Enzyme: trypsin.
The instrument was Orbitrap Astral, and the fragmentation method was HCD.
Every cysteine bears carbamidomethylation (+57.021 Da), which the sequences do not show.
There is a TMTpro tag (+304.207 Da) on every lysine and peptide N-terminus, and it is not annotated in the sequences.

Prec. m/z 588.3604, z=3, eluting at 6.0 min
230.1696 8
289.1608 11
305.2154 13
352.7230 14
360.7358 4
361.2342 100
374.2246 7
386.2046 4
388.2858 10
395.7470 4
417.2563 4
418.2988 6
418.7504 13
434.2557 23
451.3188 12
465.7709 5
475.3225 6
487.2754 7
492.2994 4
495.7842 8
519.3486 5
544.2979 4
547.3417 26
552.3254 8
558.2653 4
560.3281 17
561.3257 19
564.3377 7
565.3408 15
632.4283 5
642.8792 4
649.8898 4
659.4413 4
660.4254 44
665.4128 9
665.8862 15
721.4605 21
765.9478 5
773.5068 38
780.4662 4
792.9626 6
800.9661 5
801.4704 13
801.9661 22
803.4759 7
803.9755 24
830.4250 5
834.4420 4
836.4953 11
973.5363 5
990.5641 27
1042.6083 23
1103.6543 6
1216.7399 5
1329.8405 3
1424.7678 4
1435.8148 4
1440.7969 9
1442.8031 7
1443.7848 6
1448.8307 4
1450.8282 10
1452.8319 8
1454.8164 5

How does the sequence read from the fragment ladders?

Since the precursor at m/z 588.3604 has charge 3+, its neutral mass is 1762.059 Da.

The y ladder begins at 19.018 (water plus a proton) and is read from the C-terminus:
y1 451.3188: +432.3010 = K(+304.21)
y3 721.4605: +270.1417 = a gap that could be N + R
y4 836.4953: +115.0348 = perhaps D
y6 990.5641: +154.0688 = a gap that could be G + P
y7 1103.6543: +113.0902 = L/I
y8 1216.7399: +113.0856 = L/I
y9 1329.8405: +113.1006 = L/I
Whole peptide (MH+) minus the last y ion: 433.23 = E with the terminal +304.21

b ions read from the N-terminal end; the starting point is a proton (1.007):
b1 434.2557: +433.2484 = E with the terminal +304.21
b2 547.3417: +113.0860 = L/I
b3 660.4254: +113.0837 = L/I
b4 773.5068: +113.0814 = L/I
b? 1042.6083: +269.1015 = residues not identified by this step
The gap from the last b ion to the whole peptide (MH+, less water) is 702.45, which corresponds to residues not identified by this step

What the steps support is ELLL[gap 154.0688][gap 115.0348][gap 270.1417]K; they leave the rest open. L is written for L/I.

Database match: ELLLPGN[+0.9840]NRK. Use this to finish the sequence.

154.0688 Da is PG, whose residues add up to 154.074.
115.0348 Da is N[+0.9840], whose residues add up to 115.027.
270.1417 Da is NR, whose residues add up to 270.144.
Calculated mass 1762.060 Da; observed 1762.059 Da.

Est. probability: 0.99
Labelled peaks: whole tag 305.2154; y3-NH3²⁺ 352.7230; y3²⁺ 361.2342; y4²⁺ 418.7504; b1 434.2557; y1 451.3188; y6-NH3²⁺ 487.2754; y6²⁺ 495.7842; a2 519.3486; b2 547.3417; y7²⁺ 552.3254; a3 632.4283; b3 660.4254; y9²⁺ 665.4128; y3 721.4605; b4 773.5068; y4 836.4953; y6-NH3 973.5363; y6 990.5641; b7 1042.6083; y7 1103.6543; y8 1216.7399; y9 1329.8405